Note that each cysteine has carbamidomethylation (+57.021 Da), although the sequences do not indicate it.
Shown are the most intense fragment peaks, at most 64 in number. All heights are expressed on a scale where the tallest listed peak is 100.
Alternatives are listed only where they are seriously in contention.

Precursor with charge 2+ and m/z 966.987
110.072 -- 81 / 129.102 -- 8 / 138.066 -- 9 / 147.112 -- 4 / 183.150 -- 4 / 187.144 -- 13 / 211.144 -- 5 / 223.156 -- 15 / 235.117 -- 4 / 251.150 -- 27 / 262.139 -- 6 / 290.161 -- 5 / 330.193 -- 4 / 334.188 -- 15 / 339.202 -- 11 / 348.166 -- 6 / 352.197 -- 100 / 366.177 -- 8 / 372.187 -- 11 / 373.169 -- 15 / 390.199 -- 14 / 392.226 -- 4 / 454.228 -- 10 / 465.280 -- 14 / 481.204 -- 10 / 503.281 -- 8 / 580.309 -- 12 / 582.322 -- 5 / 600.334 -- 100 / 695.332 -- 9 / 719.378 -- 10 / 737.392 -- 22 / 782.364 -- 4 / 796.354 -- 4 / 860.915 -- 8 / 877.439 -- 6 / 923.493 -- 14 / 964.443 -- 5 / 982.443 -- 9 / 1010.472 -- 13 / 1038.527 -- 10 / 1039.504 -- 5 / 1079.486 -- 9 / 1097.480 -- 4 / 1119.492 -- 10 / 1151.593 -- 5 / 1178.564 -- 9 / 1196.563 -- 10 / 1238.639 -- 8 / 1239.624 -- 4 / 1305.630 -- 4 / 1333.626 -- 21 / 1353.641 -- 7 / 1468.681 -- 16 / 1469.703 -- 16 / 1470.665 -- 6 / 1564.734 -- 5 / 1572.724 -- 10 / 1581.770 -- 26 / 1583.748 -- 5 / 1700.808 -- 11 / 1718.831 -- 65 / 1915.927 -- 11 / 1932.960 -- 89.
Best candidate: TLHLDDSIDSVHPIQDK - secure
Molecular formula: C83H133N23O30 | Theoretical neutral mass: 1931.9589 Da | Share of listed intensity explained: 87% | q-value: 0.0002 | Source protein: Apolipoprotein Bb, tandem duplicate 1 isoform X1 (apobb.1, A0A8M2B7H0) | Residues: 288-304 | Protein's organism: Danio rerio
Annotated peaks:
  600.334 y5
  352.197 b3
  1932.960 p
  110.072 Imm-H
  1718.831 y15
  251.150 LH internal
  1581.770 y14
  737.392 y6
  1333.626 b12
  1468.681 y13
  223.156 LH-CO internal
  373.169 y3-NH3
  334.188 b3-H2O
  390.199 y3
  465.280 b4
  923.493 y8
  187.144 a2
  1010.472 b9
  580.309 b5
  339.202 PIQ internal
  1700.808 y15-H2O
  372.187 y3-H2O
  719.378 y6-H2O
  1196.563 b11
  481.204 HLDD internal
  454.228 PIQD internal
  1038.527 y9
  1178.564 b11-H2O
  695.332 b6
  1079.486 b10-H2O
  129.102 y1-H2O
  503.281 y4
  1238.639 y11
  366.177 HLD internal
  1353.641 y12
  877.439 b8-H2O
  262.139 y2
  582.322 y5-H2O
  1564.734 y14-NH3
  211.144 PI internal
  1151.593 y10
  147.112 y1
  235.117 HP internal
  183.150 PI-CO internal
  782.364 b7

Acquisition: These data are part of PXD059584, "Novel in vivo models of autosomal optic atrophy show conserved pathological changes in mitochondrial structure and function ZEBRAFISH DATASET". The sample is from Danio rerio. The sample: material: larval heads. Digestion was done with trypsin. Acquisition instrument: Q Exactive. Note that fragments of known charge are reported as if singly charged.